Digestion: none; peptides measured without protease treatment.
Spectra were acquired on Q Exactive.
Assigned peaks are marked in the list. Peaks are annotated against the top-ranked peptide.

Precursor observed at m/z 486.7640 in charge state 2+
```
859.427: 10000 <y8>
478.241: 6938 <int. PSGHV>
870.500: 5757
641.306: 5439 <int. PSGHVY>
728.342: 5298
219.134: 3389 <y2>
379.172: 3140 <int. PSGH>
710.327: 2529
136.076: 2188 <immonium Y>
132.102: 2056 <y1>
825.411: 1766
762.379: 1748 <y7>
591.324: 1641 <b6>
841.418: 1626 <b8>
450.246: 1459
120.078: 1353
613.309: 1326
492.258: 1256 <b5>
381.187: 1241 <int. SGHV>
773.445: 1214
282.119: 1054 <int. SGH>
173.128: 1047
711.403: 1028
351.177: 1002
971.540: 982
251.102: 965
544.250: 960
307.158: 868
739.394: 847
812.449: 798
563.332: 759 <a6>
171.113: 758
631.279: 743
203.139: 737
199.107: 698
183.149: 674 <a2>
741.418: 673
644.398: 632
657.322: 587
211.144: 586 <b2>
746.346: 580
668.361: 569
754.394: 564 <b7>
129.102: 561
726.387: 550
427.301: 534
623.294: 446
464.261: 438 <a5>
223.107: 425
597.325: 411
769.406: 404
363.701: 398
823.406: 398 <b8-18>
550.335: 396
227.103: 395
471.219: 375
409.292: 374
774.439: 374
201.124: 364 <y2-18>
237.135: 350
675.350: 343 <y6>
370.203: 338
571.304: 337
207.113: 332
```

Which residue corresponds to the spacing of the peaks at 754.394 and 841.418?
Difference 87.024, in line with serine (S) (residue mass 87.032).

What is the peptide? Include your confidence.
{"IPSGHVYSL": "99%"}

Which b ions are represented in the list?
b2, b5, b6, b7 and b8.

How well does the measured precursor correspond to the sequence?
Expected m/z 486.7611; deviation +6.0 ppm.

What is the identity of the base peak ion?
m/z 859.427: y8, the last 8 residues (PSGHVYSL), charge 1+.

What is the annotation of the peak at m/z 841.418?
m/z 841.418 is labelled b8, which refers to the first 8 residues (IPSGHVYS), charge 1+.